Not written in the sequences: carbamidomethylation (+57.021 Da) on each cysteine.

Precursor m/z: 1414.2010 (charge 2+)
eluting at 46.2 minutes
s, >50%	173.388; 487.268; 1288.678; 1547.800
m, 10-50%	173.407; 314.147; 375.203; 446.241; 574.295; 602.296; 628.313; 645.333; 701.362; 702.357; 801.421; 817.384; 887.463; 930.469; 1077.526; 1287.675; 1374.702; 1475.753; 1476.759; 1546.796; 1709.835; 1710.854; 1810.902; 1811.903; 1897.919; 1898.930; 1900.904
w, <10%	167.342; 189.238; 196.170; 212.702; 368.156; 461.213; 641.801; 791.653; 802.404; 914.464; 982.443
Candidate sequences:
- FLNAQAGDLSTYATSPIW(kyn)SVVDGPWK | 90%
Mods: oxidation to kynurenine on W18; Molecular formula: C130H191N31O40; Theoretical neutral mass: 2826.3865 Da; Mass error: +0.3 ppm; Intensity explained: 64%
Explained peaks: 1288.678: y11 isotope; 1547.800: y14 isotope; 487.268: y4; 1287.675: y11; 1374.702: y12; 1546.796: y14; 1476.759: y13 isotope; 1475.753: y13; 701.362: y6; 628.313: b6-NH3; 602.296: y5; 887.463: y8; 1709.835: y15; 1897.919: y17; 574.295: b5; 1077.526: y9; 1810.902: y16; 375.203: b3; 930.469: b9; 446.241: b4; 702.357: b7; 314.147: internal NAQ; 817.384: b8; 645.333: b6

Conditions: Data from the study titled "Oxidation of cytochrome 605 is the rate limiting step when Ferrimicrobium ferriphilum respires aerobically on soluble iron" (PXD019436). In terms of species, the sample is from Ferrimicrobium acidiphilum DSM 19497. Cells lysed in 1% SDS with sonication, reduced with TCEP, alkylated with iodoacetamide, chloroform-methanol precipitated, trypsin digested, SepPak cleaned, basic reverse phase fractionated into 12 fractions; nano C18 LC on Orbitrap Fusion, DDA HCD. Conditions of this sample: run type: fraction series; strain: DSM 19497; material: cells; fraction: basic reverse phase fraction 06. The proteins underwent trypsin digestion. Peptides were fragmented with HCD and the spectra were recorded on Orbitrap Fusion.